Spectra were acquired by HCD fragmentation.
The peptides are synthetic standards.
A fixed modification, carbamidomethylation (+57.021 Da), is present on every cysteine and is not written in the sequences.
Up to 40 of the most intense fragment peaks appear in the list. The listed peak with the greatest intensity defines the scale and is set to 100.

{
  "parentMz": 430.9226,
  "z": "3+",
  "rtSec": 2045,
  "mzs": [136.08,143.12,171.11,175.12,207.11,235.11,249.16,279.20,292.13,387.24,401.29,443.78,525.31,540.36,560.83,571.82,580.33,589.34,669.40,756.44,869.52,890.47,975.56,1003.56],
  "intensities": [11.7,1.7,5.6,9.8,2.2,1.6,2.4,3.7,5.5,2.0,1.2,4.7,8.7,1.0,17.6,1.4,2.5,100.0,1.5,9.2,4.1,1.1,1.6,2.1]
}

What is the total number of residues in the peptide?
11 residues.

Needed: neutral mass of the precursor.
Result 1289.746 Da; calc: (m/z − 1.00728) × 3.

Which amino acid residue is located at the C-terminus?
It is arginine (R).

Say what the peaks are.
175.12 [y1 +R] | 401.29 [y3 +LI] | 279.20 [y4(2+) +R] | 387.24 [y6(2+) +SE] | 443.78 [y7(2+) +L] | 525.31 [y8(2+) +Y] | 560.83 [y9(2+) +A] | 589.34 [y10(2+) +G] | 171.11 [b2 +IG] | 890.47 [b8] | 1003.56 [b9 +L] | 540.36 [y4-NH3] | 669.40 [y5-NH3] | 756.44 [y6-NH3] | 869.52 [y7-NH3] | 580.33 [y10-H2O(2+)] | 143.12 [a2] | 975.56 [a9] | 207.11 [int. AY-CO] | 235.11 [int. AY] | 292.13 [int. GAY] | 136.08 [imm Y]

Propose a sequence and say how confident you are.
#1 IGAYLSERLIR: high, 99%

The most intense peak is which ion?
The signal at m/z 589.34 corresponds to y10(2+), namely the last 10 residues (GAYLSERLIR), charge 2+.